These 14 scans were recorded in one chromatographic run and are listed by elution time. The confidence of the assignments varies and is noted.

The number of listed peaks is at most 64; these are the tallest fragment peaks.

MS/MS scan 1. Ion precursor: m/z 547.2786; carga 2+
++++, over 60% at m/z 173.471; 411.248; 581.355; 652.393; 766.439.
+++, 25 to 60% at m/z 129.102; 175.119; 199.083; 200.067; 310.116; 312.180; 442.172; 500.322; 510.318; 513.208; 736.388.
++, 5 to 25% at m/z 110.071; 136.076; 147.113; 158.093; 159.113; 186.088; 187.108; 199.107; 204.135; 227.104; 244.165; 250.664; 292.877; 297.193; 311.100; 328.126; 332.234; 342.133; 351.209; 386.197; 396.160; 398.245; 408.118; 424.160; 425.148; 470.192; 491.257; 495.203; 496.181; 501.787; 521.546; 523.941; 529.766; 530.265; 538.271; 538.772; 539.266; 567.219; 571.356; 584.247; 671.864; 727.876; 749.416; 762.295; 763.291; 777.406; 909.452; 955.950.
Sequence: [Formyl]-NGQNAAVVHR (leaning)
Peak identities:
ion	m/z
y1	175.119
y2	312.180
y3	411.248
y4	510.318
y5	581.355
y6	652.393
y7	766.439
b2	200.067
b3	328.126
b4	442.172
b5	513.208
b6	584.247
y1-NH3	158.093
y7-NH3	749.416
b3-H2O	310.116
b3-NH3	311.100
b4-H2O	424.160
b4-NH3	425.148
b5-H2O	495.203
b5-NH3	496.181
b6-NH3	567.219
p-H2O++	538.271
p-NH3++	538.772
internal GQ	186.088
imm. H	110.071

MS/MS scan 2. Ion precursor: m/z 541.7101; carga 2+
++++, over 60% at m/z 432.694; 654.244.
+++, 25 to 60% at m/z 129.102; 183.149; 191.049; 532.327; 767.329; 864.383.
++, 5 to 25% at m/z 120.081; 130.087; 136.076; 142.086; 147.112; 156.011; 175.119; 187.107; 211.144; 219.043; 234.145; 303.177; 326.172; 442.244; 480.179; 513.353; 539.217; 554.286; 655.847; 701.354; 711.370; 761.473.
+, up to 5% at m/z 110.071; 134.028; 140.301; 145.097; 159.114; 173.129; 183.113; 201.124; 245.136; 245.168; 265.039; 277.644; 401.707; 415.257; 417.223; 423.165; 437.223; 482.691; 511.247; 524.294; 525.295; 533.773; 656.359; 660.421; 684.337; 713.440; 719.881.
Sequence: GC[Carboxymethyl]PLN[Deamidated]GSC[Carboxymethyl]SK (confident)
Peak identities:
ion	m/z
y1	147.112
y2	234.145
y5	539.217
y6	654.244
y7	767.329
y8	864.383
y8++	432.694
b2	219.043
y1-H2O	129.102
y1-NH3	130.087
a2	191.049
internal PL-CO	183.149
internal PL	211.144
internal PLN[Deamidated]	326.172

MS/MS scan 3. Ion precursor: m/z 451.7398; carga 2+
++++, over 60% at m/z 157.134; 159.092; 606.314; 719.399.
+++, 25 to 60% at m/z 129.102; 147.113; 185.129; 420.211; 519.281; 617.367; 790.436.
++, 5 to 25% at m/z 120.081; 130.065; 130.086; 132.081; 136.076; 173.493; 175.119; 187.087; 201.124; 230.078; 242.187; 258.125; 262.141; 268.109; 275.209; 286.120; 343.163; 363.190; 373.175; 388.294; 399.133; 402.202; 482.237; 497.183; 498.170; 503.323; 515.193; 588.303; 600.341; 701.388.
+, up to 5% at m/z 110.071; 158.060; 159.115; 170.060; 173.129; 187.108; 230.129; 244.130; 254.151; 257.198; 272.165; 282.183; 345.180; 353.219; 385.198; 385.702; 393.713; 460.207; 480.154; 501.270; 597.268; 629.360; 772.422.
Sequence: [Formyl]-AWNDIKK (leaning)
Peak identities:
ion	m/z
y1	147.113
y2	275.209
y3	388.294
y4	503.323
y5	617.367
b2	286.120
b4	515.193
y1-H2O	129.102
y1-NH3	130.086
y2-H2O	257.198
y5-NH3	600.341
y6-NH3++	393.713
b2-H2O	268.109
b4-H2O	497.183
b4-NH3	498.170
a2	258.125
internal NDI	343.163
imm. W	159.092

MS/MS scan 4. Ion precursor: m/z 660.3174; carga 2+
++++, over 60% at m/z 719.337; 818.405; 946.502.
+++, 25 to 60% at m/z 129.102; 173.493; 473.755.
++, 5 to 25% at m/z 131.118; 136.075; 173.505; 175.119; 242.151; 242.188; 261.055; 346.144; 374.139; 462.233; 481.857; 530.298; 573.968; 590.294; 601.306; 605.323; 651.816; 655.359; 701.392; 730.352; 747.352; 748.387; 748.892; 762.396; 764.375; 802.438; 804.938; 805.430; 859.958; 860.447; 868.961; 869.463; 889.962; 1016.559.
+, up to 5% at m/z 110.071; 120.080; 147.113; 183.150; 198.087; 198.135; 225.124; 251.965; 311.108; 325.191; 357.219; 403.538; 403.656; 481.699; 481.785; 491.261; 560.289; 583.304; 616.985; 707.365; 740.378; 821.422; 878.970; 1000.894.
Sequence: [Formyl]-C[Carboxymethyl]AIKVEQSAER (fairly confident)
Peak identities:
ion	m/z
y1	175.119
y4	462.233
y5	590.294
y6	719.337
y7	818.405
y8	946.502
y8++	473.755
y9++	530.298
b2	261.055
b3	374.139
b5	601.306
b6	730.352
a3	346.144
internal IK	242.188
internal KVE	357.219

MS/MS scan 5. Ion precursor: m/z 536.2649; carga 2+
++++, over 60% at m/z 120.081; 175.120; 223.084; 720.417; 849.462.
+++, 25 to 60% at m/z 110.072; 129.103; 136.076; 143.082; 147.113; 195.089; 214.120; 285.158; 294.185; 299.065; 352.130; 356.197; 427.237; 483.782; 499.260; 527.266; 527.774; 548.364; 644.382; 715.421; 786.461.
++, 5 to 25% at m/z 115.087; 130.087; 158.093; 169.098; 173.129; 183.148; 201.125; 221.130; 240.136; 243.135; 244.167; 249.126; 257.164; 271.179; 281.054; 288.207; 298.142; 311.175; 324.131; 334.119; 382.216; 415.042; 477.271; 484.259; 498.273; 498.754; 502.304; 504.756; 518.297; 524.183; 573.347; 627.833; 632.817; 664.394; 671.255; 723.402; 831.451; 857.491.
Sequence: [Formyl]-GHEGDFLIR (fairly confident)
Peak identities:
ion	m/z
y1	175.120
y2	288.207
y4	548.364
y6	720.417
y7	849.462
b2	223.084
b3	352.130
b5	524.183
b6	671.255
y1-NH3	158.093
y2-NH3	271.179
y7-H2O	831.451
b3-H2O	334.119
a2	195.089
a3	324.131
p-H2O++	527.266
imm. H	110.072
imm. F	120.081

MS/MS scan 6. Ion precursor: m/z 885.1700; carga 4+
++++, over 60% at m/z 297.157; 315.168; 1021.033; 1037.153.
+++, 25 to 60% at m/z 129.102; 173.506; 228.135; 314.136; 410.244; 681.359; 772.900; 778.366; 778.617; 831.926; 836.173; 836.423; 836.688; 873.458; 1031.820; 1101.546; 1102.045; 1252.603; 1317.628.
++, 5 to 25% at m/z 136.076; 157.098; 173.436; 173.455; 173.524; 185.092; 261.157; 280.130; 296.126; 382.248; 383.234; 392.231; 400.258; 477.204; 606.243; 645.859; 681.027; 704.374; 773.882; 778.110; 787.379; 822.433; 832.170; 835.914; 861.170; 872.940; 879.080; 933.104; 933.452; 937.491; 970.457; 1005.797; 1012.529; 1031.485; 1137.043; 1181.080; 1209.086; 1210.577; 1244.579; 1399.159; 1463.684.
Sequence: LNSLPSEYESGSAC[Carboxymethyl]PAQTVHYRPINLSSSENK with an M+1 precursor (fairly confident)
Peak identities:
ion	m/z
y2	261.157
y12++	704.374
y13++	772.900
y14++	822.433
y18++	1021.033
y18+++	681.027
y19++	1101.546
y20++	1137.043
y21+++	787.379
y22++	1209.086
y23++	1252.603
y28+++	1037.153
b2	228.135
b3	315.168
y1-H2O	129.102
y18-NH3++	1012.529
b3-H2O	297.157
b4-H2O	410.244
internal PS-CO	157.098
internal PS	185.092
internal PSE-H2O	296.126
internal PSE	314.136
internal PSEY	477.204
internal PSEYE	606.243
imm. Y	136.076
y18+++ 13C	681.359
y19++ 13C	1102.045

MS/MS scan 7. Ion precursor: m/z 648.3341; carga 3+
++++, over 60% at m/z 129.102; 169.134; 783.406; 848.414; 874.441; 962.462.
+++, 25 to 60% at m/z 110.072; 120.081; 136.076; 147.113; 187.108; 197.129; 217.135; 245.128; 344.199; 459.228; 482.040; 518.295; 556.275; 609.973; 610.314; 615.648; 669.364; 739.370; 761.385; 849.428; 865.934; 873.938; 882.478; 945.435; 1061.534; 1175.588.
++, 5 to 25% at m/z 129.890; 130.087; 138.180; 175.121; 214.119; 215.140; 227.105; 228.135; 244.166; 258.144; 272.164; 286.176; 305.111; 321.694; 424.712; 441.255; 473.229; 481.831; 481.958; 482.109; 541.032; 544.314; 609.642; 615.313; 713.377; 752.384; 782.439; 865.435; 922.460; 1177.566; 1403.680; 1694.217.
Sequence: VPPFVDLNVNSNEGK[Carboxymethyl]QK (leaning)
Peak identities:
ion	m/z
y1	147.113
y4	518.295
y6	761.385
y7	848.414
y7++	424.712
y8	962.462
y9	1061.534
y10	1175.588
y12	1403.680
y15++	873.938
y16++	922.460
y16+++	615.313
b2	197.129
b4	441.255
b8	882.478
y1-H2O	129.102
y1-NH3	130.087
y2-NH3	258.144
y8-NH3	945.435
y8-NH3++	473.229
b8-NH3	865.435
a2	169.134
internal PFV	344.199
internal PFVD	459.228
internal PPFVDL	669.364
imm. F	120.081
y16+++ 13C	615.648
y15++ 13C	874.441

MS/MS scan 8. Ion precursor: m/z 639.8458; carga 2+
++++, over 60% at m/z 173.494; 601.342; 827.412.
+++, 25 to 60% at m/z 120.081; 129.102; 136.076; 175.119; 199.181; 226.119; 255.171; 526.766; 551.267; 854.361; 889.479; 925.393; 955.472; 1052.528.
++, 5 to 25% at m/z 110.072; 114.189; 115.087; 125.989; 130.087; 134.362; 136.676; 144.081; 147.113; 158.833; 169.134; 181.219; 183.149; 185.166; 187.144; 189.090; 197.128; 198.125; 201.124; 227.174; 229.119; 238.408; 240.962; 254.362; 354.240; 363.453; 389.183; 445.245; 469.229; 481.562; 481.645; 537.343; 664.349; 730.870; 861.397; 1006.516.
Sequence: ILPQYIFNS[Formyl]R (fairly confident)
Peak identities:
ion	m/z
y1	175.119
y4	551.267
y5	664.349
y6	827.412
y7	955.472
y8	1052.528
y8++	526.766
b2	227.174
y7-H2O++	469.229
a2	199.181
internal PQY	389.183
imm. F	120.081
imm. Y	136.076

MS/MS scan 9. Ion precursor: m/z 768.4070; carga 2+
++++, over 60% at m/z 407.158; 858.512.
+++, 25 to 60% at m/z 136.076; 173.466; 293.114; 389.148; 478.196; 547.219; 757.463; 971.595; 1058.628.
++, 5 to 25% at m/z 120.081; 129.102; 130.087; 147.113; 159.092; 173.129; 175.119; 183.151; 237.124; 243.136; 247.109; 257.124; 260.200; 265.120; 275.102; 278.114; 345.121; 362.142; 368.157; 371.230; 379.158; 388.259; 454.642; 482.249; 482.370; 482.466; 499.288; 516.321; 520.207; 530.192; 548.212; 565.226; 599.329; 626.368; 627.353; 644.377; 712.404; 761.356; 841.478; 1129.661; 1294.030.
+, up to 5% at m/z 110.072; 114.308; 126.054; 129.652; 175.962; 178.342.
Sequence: [Formyl]-TYNASITLQQQLK (fairly confident)
Peak identities:
ion	m/z
y1	147.113
y2	260.200
y3	388.259
y4	516.321
y5	644.377
y6	757.463
y7	858.512
y8	971.595
y9	1058.628
y10	1129.661
b2	293.114
b3	407.158
b4	478.196
b5	565.226
y1-H2O	129.102
y1-NH3	130.087
y3-NH3	371.230
y4-NH3	499.288
y5-NH3	627.353
y7-NH3	841.478
b2-H2O	275.102
b3-H2O	389.148
b5-H2O	547.219
b7-H2O	761.356
a2	265.120
a3	379.158
internal QQ	257.124
internal YN	278.114
imm. Y	136.076

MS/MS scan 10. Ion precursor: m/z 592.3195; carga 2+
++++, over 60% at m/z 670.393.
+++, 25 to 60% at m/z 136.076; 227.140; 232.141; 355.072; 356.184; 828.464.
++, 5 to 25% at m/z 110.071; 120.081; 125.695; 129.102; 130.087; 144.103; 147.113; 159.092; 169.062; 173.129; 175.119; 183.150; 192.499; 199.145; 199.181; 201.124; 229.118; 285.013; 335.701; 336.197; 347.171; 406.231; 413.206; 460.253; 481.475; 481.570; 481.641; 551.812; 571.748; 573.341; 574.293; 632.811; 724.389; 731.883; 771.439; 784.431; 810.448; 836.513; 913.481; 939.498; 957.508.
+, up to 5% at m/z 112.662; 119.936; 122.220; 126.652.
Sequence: [Formyl]-VVEGTPLIDGR (fairly confident)
Peak identities:
ion	m/z
y1	175.119
y2	232.141
y3	347.171
y4	460.253
y5	573.341
y6	670.393
y6++	335.701
y7	771.439
y8	828.464
y9	957.508
b2	227.140
b3	356.184
b4	413.206
b7	724.389
y8-H2O	810.448
y9-H2O	939.498
a2	199.145
internal VE-CO	201.124
internal VE	229.118

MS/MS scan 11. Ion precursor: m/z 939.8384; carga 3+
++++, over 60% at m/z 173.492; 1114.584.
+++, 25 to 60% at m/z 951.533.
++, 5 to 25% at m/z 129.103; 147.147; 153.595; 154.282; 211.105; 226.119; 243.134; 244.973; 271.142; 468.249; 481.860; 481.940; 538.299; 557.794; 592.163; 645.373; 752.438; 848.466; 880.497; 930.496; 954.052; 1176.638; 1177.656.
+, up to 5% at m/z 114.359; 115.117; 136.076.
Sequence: [Formyl]-GGKPGLTIQAPQLEVSVPSANIEGLEGK (doubtful)
Peak identities:
ion	m/z
y9	930.496
y11	1114.584
y11++	557.794
b3	271.142
b3++	136.076
b6	538.299
b8	752.438
b9	880.497
b10	951.533
b12	1176.638
b13++	645.373
y1-H2O	129.103
internal PQ	226.119
internal LE	243.134
internal PQLE	468.249

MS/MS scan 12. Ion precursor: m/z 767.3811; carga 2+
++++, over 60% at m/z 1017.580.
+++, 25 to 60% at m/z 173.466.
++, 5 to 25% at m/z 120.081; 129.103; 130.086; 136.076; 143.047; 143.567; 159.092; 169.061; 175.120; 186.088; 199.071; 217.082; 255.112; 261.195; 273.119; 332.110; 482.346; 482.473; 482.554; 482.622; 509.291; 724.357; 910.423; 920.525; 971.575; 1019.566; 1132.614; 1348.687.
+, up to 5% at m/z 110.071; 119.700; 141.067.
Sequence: GQSEDPGS[Formyl]LLSLFR (doubtful); or GQSEDPGSLLS[Formyl]LFR (doubtful)
The fragments leave the site open.
Peak identities for the first candidate:
ion	m/z
y1	175.120
y8	920.525
y9	1017.580
y9++	509.291
y10	1132.614
y12	1348.687
b2	186.088
b3	273.119
b2-NH3	169.061
b3-H2O	255.112
internal SE-H2O	199.071
internal SE	217.082
internal SED	332.110
imm. F	120.081

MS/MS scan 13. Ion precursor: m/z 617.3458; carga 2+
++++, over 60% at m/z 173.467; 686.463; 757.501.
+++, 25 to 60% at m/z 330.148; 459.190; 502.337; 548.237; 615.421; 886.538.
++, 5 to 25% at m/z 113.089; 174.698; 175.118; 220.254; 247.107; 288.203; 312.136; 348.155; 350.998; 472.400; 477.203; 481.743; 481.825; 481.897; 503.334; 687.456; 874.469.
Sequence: [Formyl]-FATEAAITILR (fairly confident)
Peak identities:
ion	m/z
y1	175.118
y2	288.203
y4	502.337
y5	615.421
y6	686.463
y7	757.501
y8	886.538
b2	247.107
b3	348.155
b4	477.203
b5	548.237
b3-H2O	330.148
b4-H2O	459.190

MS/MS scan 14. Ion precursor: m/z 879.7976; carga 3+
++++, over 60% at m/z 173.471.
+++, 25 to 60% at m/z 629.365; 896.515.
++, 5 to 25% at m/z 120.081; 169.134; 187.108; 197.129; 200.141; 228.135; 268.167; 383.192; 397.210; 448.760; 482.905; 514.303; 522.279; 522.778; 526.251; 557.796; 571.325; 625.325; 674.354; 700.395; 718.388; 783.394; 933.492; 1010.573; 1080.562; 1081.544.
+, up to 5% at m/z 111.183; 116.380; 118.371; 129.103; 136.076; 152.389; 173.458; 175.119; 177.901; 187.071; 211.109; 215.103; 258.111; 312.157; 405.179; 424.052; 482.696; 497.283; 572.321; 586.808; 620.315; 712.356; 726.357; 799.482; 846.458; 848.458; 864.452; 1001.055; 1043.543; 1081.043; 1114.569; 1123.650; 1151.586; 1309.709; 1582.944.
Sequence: DVPVAEEVSALFAGELNPVAPK[Carboxymethyl]AQK (doubtful)
Peak identities:
ion	m/z
y5	629.365
y6	700.395
y7	799.482
y8	896.515
y8++	448.760
y9	1010.573
y10	1123.650
y12	1309.709
b2	215.103
b3	312.157
y1-H2O	129.103
y4-H2O	514.303
a2	187.108
internal AGE	258.111
internal PVA	268.167
internal PVAE	397.210
internal FAGE	405.179
internal PVAEE	526.251
internal PVAEEV	625.325
imm. F	120.081

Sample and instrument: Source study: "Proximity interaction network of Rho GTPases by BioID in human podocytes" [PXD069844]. organism=Homo sapiens. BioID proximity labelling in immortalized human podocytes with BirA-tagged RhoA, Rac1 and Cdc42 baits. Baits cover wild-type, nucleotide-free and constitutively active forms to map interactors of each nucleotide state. Recorded for this sample: material: immortalized podocytes, streptavidin pulldown; treatment: BioID bait Cdc42; genotype: wild type. The peptides result from digestion with trypsin. The data come from Orbitrap Fusion.